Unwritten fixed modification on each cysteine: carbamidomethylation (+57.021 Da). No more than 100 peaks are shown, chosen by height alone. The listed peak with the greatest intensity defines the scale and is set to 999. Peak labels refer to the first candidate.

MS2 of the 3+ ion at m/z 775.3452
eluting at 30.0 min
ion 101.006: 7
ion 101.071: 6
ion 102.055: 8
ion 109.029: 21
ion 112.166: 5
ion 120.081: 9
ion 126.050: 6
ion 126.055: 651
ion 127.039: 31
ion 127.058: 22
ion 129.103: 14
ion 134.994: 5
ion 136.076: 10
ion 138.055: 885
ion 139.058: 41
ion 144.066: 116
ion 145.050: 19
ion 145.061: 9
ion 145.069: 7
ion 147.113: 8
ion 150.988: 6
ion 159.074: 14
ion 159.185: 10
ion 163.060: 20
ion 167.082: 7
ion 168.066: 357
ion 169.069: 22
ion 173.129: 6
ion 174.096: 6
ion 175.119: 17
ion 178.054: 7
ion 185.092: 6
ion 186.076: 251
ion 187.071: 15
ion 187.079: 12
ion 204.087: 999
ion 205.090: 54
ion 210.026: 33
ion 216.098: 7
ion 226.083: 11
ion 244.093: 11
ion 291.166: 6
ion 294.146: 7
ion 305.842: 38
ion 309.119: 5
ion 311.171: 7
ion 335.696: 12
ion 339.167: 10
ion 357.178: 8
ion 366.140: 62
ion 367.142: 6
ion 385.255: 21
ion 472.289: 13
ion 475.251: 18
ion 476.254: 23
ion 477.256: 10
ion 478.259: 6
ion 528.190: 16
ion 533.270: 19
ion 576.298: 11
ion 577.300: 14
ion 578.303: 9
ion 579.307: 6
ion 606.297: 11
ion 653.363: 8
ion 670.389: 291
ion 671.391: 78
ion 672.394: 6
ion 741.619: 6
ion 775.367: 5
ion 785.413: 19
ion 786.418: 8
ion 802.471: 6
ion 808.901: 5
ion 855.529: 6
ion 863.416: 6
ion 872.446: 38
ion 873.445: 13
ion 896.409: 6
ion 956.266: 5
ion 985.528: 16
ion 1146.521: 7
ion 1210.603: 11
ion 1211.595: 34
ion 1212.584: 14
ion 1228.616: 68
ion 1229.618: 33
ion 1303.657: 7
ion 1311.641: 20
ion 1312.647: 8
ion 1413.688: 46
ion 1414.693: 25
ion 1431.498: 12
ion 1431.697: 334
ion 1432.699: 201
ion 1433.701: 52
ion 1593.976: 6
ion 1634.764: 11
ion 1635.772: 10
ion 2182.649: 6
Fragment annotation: 175.119: y1, 385.255: y3, 472.289: y4, 670.389: y6, 335.696: y6(2+), 785.413: y7, 872.446: y8, 985.528: y9, 244.093: b2, 226.083: b2-H2O, 339.167: b3-H2O, 138.055: oxonium HexNAc fragment, 144.066: oxonium HexNAc fragment, 168.066: oxonium HexNAc-2H2O, 186.076: oxonium HexNAc-H2O, 204.087: oxonium HexNAc, 366.140: oxonium HexHexNAc, 528.190: oxonium Hex2HexNAc, 1228.616: Y0, 1431.697: Y1, 1634.764: Y2, 167.082: internal SP-H2O, 185.092: internal SP, 102.055: imm E, 139.058: oxonium HexNAc fragment M+1, 145.069: oxonium HexNAc fragment M+1, 169.069: oxonium HexNAc-2H2O M+1, 187.079: oxonium HexNAc-H2O M+1, 205.090: oxonium HexNAc M+1, 367.142: oxonium HexHexNAc M+1, 671.391: y6 M+1, 672.394: y6 M+2, 786.418: y7 M+1, 873.445: y8 M+1, 1229.618: Y0 M+1, 1432.699: Y1 M+1, 1433.701: Y1 M+2, 1635.772: Y2 M+1
Peptide call: EN[Glycan:HexNAc3Hex3]ISDPTSPLR
ID confidence: good, 90%
Close rivals: none in contention
Modifications: an N-glycan of composition HexNAc3Hex3 on N2
Formula: C93H154N18O50
Matched intensity: 75%
Bond coverage: 7 of 10
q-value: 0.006
Source protein: Immunoglobulin J chain (JCHAIN, P01591)

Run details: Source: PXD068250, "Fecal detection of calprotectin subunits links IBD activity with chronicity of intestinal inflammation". The analysed material came from Homo sapiens. Digestion enzyme: trypsin. Instrument: Orbitrap Eclipse, HCD.